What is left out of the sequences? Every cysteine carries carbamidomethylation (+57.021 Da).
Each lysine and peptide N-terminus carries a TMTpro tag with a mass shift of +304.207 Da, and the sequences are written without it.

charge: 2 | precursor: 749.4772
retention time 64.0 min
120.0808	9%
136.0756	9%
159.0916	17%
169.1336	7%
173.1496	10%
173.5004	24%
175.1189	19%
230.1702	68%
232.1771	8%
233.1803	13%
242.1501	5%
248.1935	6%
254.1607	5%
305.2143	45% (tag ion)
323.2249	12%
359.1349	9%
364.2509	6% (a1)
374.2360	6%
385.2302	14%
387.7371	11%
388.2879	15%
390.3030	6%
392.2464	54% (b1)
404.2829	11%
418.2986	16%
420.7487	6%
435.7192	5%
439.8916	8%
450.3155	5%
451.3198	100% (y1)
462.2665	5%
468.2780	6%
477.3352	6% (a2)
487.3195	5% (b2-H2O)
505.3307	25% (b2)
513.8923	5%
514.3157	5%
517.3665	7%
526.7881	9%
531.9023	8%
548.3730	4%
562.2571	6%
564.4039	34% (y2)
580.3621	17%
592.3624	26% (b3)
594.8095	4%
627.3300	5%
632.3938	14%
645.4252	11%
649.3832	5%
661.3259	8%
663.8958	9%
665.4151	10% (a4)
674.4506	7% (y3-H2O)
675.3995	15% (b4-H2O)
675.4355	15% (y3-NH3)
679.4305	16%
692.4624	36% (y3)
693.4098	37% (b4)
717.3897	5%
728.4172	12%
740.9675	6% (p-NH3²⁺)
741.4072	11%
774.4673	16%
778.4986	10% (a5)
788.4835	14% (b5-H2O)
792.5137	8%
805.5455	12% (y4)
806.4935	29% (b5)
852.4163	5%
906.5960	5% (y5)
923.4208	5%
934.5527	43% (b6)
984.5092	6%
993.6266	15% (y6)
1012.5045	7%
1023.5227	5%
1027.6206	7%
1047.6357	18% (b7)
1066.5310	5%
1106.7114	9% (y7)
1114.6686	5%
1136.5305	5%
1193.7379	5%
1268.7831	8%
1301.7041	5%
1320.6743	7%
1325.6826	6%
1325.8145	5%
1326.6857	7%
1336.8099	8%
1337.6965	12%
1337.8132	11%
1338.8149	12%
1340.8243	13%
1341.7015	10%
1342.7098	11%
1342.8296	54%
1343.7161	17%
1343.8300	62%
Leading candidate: SISTIQLK (confident)
Mass error: -1.7 ppm; Explained intensity: 41%; Source protein: Zinc transporter ZIP12 (Slc39a12, A0ABK0LAK9); Position in protein: 502-509; Organism: Rattus norvegicus

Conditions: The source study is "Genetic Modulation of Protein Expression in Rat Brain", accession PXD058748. Origin (species): Rattus norvegicus. The sample: material: whole brain. The sample was digested using trypsin. Instrument and fragmentation method: Orbitrap Fusion, HCD.